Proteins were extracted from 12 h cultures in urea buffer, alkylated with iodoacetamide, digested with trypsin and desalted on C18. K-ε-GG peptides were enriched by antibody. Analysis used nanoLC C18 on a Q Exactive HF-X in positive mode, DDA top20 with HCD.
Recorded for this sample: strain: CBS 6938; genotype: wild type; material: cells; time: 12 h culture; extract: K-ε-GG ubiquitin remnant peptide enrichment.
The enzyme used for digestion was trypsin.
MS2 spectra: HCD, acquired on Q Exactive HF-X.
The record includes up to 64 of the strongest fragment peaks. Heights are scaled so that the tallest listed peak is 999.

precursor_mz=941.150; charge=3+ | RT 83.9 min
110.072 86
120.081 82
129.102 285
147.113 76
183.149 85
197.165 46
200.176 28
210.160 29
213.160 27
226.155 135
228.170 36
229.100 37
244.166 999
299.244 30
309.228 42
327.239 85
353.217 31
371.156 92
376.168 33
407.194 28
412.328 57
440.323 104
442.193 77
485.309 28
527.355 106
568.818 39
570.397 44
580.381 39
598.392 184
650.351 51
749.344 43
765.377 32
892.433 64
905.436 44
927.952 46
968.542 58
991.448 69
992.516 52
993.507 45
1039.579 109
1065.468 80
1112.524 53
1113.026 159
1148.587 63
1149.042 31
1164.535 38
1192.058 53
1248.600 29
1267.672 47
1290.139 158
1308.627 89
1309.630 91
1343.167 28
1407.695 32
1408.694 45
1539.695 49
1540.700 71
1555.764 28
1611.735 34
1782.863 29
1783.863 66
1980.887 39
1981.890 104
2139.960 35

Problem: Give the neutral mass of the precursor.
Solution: The value is 2820.428 Da, the product of (m/z − 1.00728) and 3.

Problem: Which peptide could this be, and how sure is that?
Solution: {"KVVISAPSADAPMFVC(+57.02)GVNLDKYDPK": "confident"}

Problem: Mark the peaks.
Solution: y1 147.113; y2 244.166; y5 650.351; y6 765.377; y10 1148.587; y11 1308.627; y12 1407.695; y15 1782.863; y20++ 1112.524; b2 228.170; b3 327.239; b4 440.323; b5 527.355; b6 598.392; b10 968.542; b11 1039.579; b12++ 568.818; b13 1267.672; y1-H2O 129.102; y2-H2O 226.155; b2-H2O 210.160; b3-H2O 309.228; b6-H2O 580.381; a2 200.176; a3 299.244; a4 412.328; a6 570.397; internal VI 213.160; internal PM 229.100; internal PSAD 371.156; internal PMF 376.168; internal DKY 407.194; internal PSADA 442.193; immonium F 120.081; y11 iso1 1309.630; y12 iso1 1408.694